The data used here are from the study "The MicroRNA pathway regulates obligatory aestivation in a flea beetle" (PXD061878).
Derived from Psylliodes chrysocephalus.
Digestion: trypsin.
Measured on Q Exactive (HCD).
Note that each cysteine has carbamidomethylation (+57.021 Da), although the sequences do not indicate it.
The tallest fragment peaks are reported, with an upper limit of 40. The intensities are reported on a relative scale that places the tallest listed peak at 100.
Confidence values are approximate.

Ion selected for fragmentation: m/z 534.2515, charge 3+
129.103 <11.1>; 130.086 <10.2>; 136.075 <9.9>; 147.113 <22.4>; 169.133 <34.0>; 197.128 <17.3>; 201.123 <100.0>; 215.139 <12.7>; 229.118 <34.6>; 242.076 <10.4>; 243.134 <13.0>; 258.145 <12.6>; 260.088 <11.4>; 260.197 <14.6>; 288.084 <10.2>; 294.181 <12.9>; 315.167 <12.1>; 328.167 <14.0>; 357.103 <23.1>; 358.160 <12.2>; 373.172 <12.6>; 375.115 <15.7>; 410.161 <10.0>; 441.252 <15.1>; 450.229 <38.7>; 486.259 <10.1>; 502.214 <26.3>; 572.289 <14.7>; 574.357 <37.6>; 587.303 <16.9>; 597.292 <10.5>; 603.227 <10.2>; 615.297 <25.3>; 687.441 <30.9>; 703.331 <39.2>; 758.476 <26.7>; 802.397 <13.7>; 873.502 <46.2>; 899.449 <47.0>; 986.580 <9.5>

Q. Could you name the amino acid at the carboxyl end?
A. K, lysine.

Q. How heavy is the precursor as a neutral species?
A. Taking the proton mass 1.00728 off the m/z and then multiplying by 3 gives 1599.733 Da.

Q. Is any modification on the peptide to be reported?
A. No, there is none to report.

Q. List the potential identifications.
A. DIDGDSVPVMMFFK - 0.99

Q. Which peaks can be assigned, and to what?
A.
mz,ion
129.103,y1-H2O
130.086,y1-NH3
147.113,y1
169.133,int(VP-CO)
197.128,int(VP)
201.123,a2
229.118,b2
242.076,int(GDS-H2O)
260.088,int(GDS)
288.084,int(DGD)
294.181,y2
328.167,int(PVM)
375.115,int(DGDS)
441.252,y3
450.229,y7^2
572.289,y4
603.227,b6
703.331,y5
802.397,y6
899.449,y7